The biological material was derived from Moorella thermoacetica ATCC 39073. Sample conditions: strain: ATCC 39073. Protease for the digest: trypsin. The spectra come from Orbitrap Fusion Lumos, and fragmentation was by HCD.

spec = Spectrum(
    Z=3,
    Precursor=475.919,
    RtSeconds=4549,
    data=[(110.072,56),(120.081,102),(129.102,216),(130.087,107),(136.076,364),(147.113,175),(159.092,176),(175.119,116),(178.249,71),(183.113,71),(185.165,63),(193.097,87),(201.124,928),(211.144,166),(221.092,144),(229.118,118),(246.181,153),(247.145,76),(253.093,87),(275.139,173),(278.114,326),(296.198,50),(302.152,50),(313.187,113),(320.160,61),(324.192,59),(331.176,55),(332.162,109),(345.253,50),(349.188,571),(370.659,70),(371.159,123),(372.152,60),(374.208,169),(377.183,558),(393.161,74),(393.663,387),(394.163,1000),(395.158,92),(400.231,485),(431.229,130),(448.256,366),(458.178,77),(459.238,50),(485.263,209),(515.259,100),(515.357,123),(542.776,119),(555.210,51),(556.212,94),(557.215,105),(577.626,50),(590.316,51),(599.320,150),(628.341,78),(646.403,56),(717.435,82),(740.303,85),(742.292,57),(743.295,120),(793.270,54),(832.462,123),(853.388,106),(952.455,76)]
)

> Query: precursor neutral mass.
Take the m/z, subtract 1.00728, multiply what remains by 3, and you get 1424.735 Da.

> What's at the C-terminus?
Lysine, written K.

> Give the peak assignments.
{"y1 +K": 147.113, "y2 +V": 246.181, "y3 +V": 345.253, "y5 +GL": 515.357, "y6 +M": 646.403, "y7 +A": 717.435, "y8 +D": 832.462, "y9 2+ +H": 485.263, "y10 2+ +D": 542.776, "y11 2+ +L": 599.320, "b2 +DL": 229.118, "y1-H2O": 129.102, "y1-NH3": 130.087, "y11-H2O 2+": 590.316, "b3-H2O": 324.192, "a2": 201.124, "int MGL": 302.152, "immonium H": 110.072}

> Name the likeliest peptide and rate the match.
1. DLLDHDAMGLVVK (prob. 0.99)